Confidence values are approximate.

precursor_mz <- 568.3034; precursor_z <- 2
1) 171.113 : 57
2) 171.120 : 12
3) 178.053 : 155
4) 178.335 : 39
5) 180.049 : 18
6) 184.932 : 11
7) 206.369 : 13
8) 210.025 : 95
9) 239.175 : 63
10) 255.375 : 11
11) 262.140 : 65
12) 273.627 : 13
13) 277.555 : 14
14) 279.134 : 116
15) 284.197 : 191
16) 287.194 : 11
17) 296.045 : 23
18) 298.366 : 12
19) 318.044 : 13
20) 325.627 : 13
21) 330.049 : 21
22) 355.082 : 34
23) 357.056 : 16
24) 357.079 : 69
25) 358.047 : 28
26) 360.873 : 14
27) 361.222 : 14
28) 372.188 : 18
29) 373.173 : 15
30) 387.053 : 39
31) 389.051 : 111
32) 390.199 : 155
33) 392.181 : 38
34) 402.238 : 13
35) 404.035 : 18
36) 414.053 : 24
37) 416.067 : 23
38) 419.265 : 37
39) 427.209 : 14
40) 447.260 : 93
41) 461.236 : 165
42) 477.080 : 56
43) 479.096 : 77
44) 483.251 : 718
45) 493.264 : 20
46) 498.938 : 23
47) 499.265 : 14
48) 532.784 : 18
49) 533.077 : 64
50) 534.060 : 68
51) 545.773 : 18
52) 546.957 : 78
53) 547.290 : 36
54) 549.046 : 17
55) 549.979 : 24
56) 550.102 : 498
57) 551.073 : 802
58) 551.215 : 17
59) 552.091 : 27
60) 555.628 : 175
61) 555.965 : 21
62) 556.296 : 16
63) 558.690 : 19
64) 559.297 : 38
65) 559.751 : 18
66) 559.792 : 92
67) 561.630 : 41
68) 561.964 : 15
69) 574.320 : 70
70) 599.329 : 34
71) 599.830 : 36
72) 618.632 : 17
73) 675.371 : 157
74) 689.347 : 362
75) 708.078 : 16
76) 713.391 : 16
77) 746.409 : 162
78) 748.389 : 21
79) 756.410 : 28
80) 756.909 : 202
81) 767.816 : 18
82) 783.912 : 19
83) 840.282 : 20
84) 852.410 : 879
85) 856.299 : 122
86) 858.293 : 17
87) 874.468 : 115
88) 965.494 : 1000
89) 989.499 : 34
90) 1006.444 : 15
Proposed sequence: AVIYDIAQDK (confidence 99%)
Modified residues: none
Mass error: +0.1 ppm
Share of listed intensity explained: 54%
Backbone bonds with an ion: 9 of 9
Cleavage: one end was not made by the enzyme
Assignments: b2 (171.113), y2 (262.140), b3 (284.197), y3-H2O (372.188), y3-NH3 (373.173), y3 (390.199), internal IYD (392.181), a4 (419.265), b4 (447.260), y4 (461.236), y8^2 (483.251), y9^2 (532.784), precursor-H2O^2 (559.297), precursor-NH3^2 (559.792), y5 (574.320), b6 (675.371), y6 (689.347), b7 (746.409), y7 (852.410), b8 (874.468), y8 (965.494), b9 (989.499)

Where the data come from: Taxon: Staphylococcus aureus. Conditions of this sample: strain: USA300 JE2; material: cells; medium: tryptic soy agar with 100 mM MgCl2; time: 24 h growth; extract: streptavidin enrichment of probe-labelled proteins. Proteolysis was carried out with trypsin. Data were collected with CID fragmentation on LTQ Orbitrap.